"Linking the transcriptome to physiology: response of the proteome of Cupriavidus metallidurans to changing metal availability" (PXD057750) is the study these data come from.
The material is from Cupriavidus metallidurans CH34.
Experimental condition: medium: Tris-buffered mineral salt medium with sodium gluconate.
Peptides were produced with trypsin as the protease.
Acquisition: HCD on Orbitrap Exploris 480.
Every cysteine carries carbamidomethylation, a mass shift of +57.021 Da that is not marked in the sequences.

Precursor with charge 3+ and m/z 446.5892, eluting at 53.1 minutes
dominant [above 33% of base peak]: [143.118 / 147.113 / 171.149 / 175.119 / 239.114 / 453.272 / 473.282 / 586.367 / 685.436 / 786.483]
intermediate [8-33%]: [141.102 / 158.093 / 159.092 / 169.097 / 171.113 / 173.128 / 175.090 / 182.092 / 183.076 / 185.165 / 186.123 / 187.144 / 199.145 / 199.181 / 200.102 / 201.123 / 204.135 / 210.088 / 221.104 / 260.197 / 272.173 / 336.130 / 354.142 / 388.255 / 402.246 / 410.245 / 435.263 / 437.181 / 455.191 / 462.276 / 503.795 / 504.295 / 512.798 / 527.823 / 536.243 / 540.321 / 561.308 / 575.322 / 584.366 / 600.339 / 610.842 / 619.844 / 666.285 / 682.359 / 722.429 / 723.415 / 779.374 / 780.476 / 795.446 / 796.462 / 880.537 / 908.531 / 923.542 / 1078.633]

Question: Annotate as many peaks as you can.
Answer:
158.093 y1-NH3
171.149 a2
173.128 TV-CO internal
175.119 y1
199.145 b2
200.102 AQ internal
201.123 TV internal
221.104 TH-H2O internal
239.114 TH internal
336.130 DTH-H2O internal
354.142 DTH internal
402.246 y3
453.272 y8-H2O 2+
455.191 DTHT internal
462.276 y8 2+
473.282 y4
503.795 y9-H2O 2+
512.798 y9 2+
561.308 y10-H2O 2+
586.367 y5
610.842 y11-H2O 2+
619.844 y11 2+
685.436 y6
786.483 y7
923.542 y8

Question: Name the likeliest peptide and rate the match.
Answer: VVDTHTVLAQVR [0.99]

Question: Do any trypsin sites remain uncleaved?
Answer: There are none.

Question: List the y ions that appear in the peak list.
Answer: y1, y3, y4, y5, y6, y7, y8, y9 and y11.